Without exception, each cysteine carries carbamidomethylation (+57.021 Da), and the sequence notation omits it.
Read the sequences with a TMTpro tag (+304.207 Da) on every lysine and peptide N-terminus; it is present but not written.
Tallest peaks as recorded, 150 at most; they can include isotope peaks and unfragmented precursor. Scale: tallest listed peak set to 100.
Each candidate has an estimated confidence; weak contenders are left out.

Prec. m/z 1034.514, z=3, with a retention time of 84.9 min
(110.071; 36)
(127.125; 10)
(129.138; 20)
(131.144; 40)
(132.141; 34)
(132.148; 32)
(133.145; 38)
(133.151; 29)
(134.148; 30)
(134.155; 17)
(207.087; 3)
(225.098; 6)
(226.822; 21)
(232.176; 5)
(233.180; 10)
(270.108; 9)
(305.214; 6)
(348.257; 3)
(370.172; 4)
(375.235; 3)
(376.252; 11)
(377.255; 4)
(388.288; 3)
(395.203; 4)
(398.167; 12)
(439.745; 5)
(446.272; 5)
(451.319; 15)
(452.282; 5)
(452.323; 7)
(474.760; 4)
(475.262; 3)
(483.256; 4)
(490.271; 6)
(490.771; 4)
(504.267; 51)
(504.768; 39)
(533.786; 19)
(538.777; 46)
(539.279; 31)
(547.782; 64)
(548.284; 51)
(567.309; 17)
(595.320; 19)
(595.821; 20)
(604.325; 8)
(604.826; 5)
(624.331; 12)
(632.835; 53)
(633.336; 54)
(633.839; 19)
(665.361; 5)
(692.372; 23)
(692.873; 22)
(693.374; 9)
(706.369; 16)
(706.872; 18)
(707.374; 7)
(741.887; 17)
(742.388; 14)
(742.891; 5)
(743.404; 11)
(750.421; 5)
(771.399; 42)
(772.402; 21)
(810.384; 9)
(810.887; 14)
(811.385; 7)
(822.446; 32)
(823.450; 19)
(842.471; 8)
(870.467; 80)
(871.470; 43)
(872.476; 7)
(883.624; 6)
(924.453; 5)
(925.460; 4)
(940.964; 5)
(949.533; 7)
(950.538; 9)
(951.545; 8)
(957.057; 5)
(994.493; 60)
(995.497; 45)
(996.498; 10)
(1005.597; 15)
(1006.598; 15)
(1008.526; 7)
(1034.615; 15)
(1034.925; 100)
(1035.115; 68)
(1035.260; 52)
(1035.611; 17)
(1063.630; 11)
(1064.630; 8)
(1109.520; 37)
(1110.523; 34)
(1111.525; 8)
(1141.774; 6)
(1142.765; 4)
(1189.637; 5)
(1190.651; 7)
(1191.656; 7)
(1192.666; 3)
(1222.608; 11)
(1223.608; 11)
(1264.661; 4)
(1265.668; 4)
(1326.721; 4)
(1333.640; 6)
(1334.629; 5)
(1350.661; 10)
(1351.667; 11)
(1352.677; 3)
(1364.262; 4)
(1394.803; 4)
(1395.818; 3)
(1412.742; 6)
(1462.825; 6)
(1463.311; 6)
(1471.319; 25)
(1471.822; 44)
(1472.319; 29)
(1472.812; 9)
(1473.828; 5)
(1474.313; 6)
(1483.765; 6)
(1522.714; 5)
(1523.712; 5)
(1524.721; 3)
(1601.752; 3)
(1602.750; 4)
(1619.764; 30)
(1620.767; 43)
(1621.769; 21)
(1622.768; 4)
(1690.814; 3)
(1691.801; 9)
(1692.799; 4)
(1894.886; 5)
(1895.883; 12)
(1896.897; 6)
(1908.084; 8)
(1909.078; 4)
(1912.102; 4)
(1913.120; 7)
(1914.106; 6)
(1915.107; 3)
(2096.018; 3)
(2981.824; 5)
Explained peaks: 375.24 y3 +VTR | 446.27 y4 +A | 822.45 y7 +YVN | 994.49 y9 +GD | 1109.52 y10 +D | 1222.61 y11 +L | 1350.66 y12 +Q | 1522.71 y14 +GD | 1619.76 y15 +P | 810.38 y15++ | 1690.81 y16 +A | 1894.89 y18 +GF | 452.28 b1 +F | 567.31 b2 +D | 624.33 b3 +G | 771.40 b4 +F | 870.47 b5 +V | 504.27 b6++ +H | 547.78 b7++ +S | 604.33 b8++ +I | 1264.66 b9 +G | 632.84 b9++ | 706.37 b10++ +F | 741.89 b11++ +A | 1333.64 y12-NH3 | 1601.75 y15-H2O | 1602.75 y15-NH3 | 538.78 b7-H2O++ | 1189.64 b8-H2O | 595.32 b8-H2O++ | 743.40 a4 | 842.47 a5 | 207.09 int HS-H2O | 225.10 int HS | 270.11 int PGD | 395.20 int HSIG | 398.17 int PGDQ | 110.07 immonium H | 305.21 cleaved tag | 127.13 reporter | 129.14 reporter | 131.14 reporter | 132.14 reporter | 132.15 reporter | 133.15 reporter | 133.15 reporter | 134.15 reporter | 134.16 reporter | 504.77 b6++ M+1 | 539.28 b7-H2O++ M+1 | 548.28 b7++ M+1 | 595.82 b8-H2O++ M+1 | 604.83 b8++ M+1 | 633.34 b9++ M+1 | 633.84 b9++ M+2 | 706.87 b10++ M+1 | 707.37 b10++ M+2 | 742.39 b11++ M+1 | 742.89 b11++ M+2 | 772.40 b4 M+1 | 810.89 y15++ M+1 | 811.39 y15++ M+2 | 823.45 y7 M+1 | 871.47 b5 M+1 | 872.48 b5 M+2 | 995.50 y9 M+1 | 996.50 y9 M+2 | 1110.52 y10 M+1 | 1111.53 y10 M+2 | 1223.61 y11 M+1 | 1265.67 b9 M+1 | 1351.67 y12 M+1 | 1352.68 y12 M+2 | 1523.71 y14 M+1 | 1524.72 y14 M+2 | 1620.77 y15 M+1 | 1621.77 y15 M+2 | 1622.77 y15 M+3
Suggested sequence: FDGFVHSIGFAPGDQLDGDYVNAVTR
Certainty: 99%
Formula: C134[13C]7H206N34[15N]2O43
Calculated monoisotopic mass: 3100.5215 Da
Backbone bonds with an ion: 19 of 25
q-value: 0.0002
Observed mass: 3100.520 Da

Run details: The digesting enzyme was trypsin. The data come from Orbitrap Fusion Lumos.